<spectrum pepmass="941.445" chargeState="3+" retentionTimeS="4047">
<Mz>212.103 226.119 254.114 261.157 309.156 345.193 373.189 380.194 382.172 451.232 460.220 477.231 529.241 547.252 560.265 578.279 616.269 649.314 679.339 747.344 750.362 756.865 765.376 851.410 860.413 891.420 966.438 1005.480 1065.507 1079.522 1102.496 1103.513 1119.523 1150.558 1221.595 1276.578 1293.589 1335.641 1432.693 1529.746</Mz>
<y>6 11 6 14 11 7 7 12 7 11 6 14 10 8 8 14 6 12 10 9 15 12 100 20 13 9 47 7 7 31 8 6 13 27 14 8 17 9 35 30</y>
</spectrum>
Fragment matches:
  261.157 y_2
  477.231 y_4
  578.279 y_5
  649.314 y_6
  750.362 y_7
  851.410 y_8
  1079.522 y_10
  1150.558 y_11
  1221.595 y_12
  1335.641 y_13
  1432.693 y_14
  1529.746 y_15
  765.376 y_15^2
  547.252 b_6
  966.438 b_11
  1065.507 b_12
  1293.589 b_14
  560.265 y_5-H2O
  756.865 y_15-NH3^2
  254.114 b_3-H2O
  382.172 b_5-H2O
  529.241 b_6-H2O
  616.269 b_7-H2O
  212.103 int. NP
  226.119 int. PAG
  309.156 int. NPP
  373.189 int. PAGF
  380.194 int. PPNA
  451.232 int. PPNAA
  460.220 int. PAGFS
Best match: SSPAGFSFGAGVNNPPNAAIDTTATSENK (prob. 99%)
PTMs: none; Molecular formula: C120H184N34O45; Backbone bonds with an ion: 15 of 28; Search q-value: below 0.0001

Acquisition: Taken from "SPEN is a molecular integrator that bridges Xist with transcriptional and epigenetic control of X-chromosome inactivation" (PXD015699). This sample is of Mus musculus origin. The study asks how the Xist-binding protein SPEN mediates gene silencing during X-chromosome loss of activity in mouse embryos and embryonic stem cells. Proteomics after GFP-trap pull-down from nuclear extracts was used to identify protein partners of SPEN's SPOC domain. Proteins were proteolysed with trypsin. Note that the data were acquired on Q Exactive HF-X with HCD fragmentation.